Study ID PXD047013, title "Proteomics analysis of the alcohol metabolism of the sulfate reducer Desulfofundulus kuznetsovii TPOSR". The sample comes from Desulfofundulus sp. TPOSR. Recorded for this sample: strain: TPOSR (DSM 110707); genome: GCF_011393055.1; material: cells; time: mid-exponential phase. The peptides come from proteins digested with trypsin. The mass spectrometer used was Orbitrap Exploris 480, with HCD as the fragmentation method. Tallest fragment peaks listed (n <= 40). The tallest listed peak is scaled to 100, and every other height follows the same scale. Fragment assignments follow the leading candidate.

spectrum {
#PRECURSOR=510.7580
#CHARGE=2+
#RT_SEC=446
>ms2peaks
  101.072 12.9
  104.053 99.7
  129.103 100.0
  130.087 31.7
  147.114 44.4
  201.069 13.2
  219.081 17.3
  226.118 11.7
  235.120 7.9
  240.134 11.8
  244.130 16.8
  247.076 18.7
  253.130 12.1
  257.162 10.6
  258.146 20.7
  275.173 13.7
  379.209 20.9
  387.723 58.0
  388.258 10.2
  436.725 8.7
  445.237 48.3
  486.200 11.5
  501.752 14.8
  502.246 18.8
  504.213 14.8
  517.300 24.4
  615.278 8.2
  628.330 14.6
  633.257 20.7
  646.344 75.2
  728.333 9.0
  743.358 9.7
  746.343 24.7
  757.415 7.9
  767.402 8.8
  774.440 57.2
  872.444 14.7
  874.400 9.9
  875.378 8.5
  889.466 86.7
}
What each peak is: {"147.11": "y1 +K", "275.17": "y2 +Q", "388.26": "y3 +L", "517.30": "y4 +E", "646.34": "y5 +E", "774.44": "y6 +K", "387.72": "y6^2+", "889.47": "y7 +D", "445.24": "y7^2+", "247.08": "b2 +MD", "504.21": "b4 +KE", "633.26": "b5 +E", "746.34": "b6 +L", "874.40": "b7 +Q", "129.10": "y1-H2O", "130.09": "y1-NH3", "257.16": "y2-H2O", "258.15": "y2-NH3", "628.33": "y5-H2O", "757.42": "y6-NH3", "379.21": "y6-NH3^2+", "872.44": "y7-NH3", "436.73": "y7-NH3^2+", "486.20": "b4-H2O", "728.33": "b6-H2O", "219.08": "a2", "501.75": "precursor-H2O^2+", "502.25": "precursor-NH3^2+", "244.13": "int. DK", "101.07": "imm(Q)", "104.05": "imm(M)"}
Rank 1: MDKEELQK 99%
Modifications: none
Mass error: +5.6 ppm
Explained intensity: 91%
From protein: 2Fe-2S iron-sulfur cluster binding domain-containing protein (SAMN02745219_03088, A0A1M6L940)
Order not shown by the fragments: none